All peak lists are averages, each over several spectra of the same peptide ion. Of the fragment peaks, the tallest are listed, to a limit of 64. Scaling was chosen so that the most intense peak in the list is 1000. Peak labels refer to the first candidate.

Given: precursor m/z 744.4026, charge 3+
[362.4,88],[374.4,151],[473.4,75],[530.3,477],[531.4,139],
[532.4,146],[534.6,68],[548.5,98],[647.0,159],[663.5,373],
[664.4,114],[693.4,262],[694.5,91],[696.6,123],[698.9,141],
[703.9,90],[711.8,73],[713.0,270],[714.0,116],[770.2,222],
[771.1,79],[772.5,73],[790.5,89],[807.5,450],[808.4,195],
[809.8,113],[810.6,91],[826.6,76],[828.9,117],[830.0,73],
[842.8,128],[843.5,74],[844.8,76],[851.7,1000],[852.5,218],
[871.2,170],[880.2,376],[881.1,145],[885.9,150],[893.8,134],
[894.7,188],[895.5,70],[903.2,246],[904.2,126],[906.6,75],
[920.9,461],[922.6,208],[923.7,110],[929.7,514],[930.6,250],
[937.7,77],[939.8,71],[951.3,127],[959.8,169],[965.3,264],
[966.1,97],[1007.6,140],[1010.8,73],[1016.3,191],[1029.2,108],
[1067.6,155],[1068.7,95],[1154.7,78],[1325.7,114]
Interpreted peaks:
| m/z | ion |
|---|---|
| 374.4 | y3 |
| 473.4 | y4 |
| 530.3 | y5 |
| 693.4 | y6 |
| 807.5 | y7 |
| 906.6 | y8 |
| 647.0 | y11^2+ |
| 696.6 | y12^2+ |
| 903.2 | y15^2+ |
| 959.8 | y16^2+ |
| 1016.3 | y17^2+ |
| 939.8 | b8 |
| 548.5 | b9^2+ |
| 1325.7 | b11 |
| 663.5 | b11^2+ |
| 713.0 | b12^2+ |
| 770.2 | b13^2+ |
| 851.7 | b14^2+ |
| 880.2 | b15^2+ |
| 929.7 | b16^2+ |
| 965.3 | b17^2+ |
| 1029.2 | b18^2+ |
| 790.5 | y7-NH3 |
| 922.6 | b8-NH3 |
| 703.9 | b12-H2O^2+ |
| 871.2 | b15-H2O^2+ |
| 920.9 | b16-H2O^2+ or b16-NH3^2+ |
| 531.4 | y5 13C |
| 694.5 | y6 13C |
| 808.4 | y7 13C |
| 923.7 | b8-NH3 13C |
Ranking:
* SIILWNLVRDDVNYGVAQR, probability 0.99
Modifications: none
Explained intensity: 66%
Species: Schizosaccharomyces pombe
Order taken from the database: S1-I2, W5-L7

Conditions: Sampled organism(s): Schizosaccharomyces pombe. The fragments were produced by CID. Low-resolution MS/MS; allow 0.5 m/z on fragment masses.